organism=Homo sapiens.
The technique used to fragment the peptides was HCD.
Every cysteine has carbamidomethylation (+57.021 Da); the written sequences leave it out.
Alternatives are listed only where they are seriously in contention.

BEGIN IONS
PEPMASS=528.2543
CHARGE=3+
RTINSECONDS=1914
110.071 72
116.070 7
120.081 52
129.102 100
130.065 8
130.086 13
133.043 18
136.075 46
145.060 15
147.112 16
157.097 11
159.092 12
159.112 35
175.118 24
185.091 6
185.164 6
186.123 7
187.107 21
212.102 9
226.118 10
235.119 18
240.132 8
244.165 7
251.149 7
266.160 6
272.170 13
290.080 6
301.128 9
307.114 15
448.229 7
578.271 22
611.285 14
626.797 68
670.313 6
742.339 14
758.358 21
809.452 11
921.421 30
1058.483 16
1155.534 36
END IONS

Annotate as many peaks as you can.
{"imm. H": 110.071, "imm. F": 120.081, "imm. Y": 136.075, "internal-SG": 145.060, "internal-SP-28": 157.097, "imm. W": 159.092, "a2": 159.112, "y1": 175.118, "internal-SP": 185.091, "b2": 187.107, "b3-18": 226.118, "internal-PH": 235.119, "internal-HY": 301.128, "y3": 448.229, "y8^2+": 578.271, "y9^2+": 626.797, "y10^2+": 670.313, "y12^2+": 742.339, "y5": 758.358, "y6": 921.421, "y7": 1058.483, "y8": 1155.534}

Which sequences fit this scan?
* VSGSPPHYFYWSR	99%

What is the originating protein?
Basement membrane-specific heparan sulfate proteoglycan core protein (HSPG2, P98160), residues 1700 to 1712.

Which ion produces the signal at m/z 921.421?
m/z 921.421 is y6: the last 6 residues (YFYWSR), charge 1+.

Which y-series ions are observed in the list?
y1, y3, y5, y6, y7, y8, y9, y10 and y12.

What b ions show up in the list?
b2.